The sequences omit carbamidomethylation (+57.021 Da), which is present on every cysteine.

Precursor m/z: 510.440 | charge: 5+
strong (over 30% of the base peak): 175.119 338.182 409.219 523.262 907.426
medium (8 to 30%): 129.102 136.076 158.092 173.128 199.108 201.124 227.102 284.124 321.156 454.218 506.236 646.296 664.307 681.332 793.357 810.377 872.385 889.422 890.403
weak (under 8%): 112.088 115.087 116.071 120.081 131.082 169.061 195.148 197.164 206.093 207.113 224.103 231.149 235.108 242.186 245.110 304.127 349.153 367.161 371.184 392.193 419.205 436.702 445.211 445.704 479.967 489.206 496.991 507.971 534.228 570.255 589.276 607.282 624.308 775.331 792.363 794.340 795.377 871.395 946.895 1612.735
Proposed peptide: Q[Deamidated]ESQTELPNPRISCPEGTNAYR
Conf.: tentative
Competing matches: QESQ[Deamidated]TELPNPRISCPEGTNAYR, speculative; QESQTELPN[Deamidated]PRISCPEGTNAYR, speculative
Protein match: Lithostathine-1-beta (REG1B, P48304) | Protein positions: 23-44 | Taxon: Homo sapiens | Precursor neutral mass: 2547.164 Da
Fragment annotation, taking the likeliest candidate:
112.088 Imm-R-17
136.076 Imm-Y
158.092 y1-17
173.128 int IS-28
175.119 y1
199.108 int PE-28
201.124 int IS
207.113 int AY-28
227.102 int PE
235.108 int AY
284.124 int PEG
321.156 y2-17
338.182 y2
349.153 int NAY
392.193 y3-17
409.219 y3
445.211 y8-18^2+
445.704 y8-17^2+
454.218 y8^2+
506.236 y4-17
523.262 y4
534.228 y9^2+
570.255 int PEGTNA
607.282 y5-17
624.308 y5
664.307 y6-17
681.332 y6
792.363 y7-18
810.377 y7
889.422 y8-18
890.403 y8-17
907.426 y8

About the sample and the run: The sample originates from Homo sapiens. Fragmentation was done with HCD.